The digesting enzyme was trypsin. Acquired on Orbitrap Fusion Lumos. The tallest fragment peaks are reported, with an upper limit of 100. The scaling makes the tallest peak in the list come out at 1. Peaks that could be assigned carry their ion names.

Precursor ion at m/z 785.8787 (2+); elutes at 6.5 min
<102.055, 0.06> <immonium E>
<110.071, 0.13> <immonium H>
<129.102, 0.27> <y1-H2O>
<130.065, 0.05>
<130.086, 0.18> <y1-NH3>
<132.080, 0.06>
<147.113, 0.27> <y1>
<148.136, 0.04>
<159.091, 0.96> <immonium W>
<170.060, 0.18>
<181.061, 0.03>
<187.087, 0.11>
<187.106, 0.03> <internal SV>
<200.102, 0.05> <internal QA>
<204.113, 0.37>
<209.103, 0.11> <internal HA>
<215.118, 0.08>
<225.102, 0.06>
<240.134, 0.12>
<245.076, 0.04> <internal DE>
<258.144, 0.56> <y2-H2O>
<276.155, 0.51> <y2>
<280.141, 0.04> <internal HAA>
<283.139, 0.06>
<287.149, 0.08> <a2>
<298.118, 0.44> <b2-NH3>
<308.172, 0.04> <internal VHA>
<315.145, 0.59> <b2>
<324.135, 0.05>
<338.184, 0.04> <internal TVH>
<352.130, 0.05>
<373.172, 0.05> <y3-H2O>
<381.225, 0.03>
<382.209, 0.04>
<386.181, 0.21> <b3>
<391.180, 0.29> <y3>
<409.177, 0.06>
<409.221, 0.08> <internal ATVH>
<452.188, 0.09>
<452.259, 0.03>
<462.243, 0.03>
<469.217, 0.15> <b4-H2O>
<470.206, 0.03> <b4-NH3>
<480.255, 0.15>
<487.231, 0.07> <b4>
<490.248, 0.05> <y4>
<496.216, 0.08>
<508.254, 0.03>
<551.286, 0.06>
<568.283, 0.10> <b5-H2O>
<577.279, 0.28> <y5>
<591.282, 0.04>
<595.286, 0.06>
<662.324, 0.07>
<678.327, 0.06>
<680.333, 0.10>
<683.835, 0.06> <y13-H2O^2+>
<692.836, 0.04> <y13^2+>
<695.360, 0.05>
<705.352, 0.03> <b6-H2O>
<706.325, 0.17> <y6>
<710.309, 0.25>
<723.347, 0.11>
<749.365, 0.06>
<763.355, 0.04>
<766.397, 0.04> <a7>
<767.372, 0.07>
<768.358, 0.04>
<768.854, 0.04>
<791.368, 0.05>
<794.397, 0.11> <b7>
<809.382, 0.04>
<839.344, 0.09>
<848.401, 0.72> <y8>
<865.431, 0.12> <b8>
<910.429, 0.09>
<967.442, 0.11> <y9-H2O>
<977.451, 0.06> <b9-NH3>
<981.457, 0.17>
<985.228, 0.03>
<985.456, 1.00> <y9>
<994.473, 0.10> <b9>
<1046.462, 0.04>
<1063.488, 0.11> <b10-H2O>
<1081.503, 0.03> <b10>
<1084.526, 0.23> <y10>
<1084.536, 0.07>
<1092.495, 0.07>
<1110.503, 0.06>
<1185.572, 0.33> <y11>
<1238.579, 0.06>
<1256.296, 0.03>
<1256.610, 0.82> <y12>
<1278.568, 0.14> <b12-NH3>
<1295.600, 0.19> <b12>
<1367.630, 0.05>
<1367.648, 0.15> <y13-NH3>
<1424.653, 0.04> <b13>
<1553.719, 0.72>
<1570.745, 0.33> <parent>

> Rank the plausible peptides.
{"WQATVHAAESVDEK": "secure, 99%"}

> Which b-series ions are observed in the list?
b2, b3, b4, b7, b8, b9, b10, b12 and b13.

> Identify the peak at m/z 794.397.
m/z 794.397 = b7; the first 7 residues (WQATVHA), charge 1+.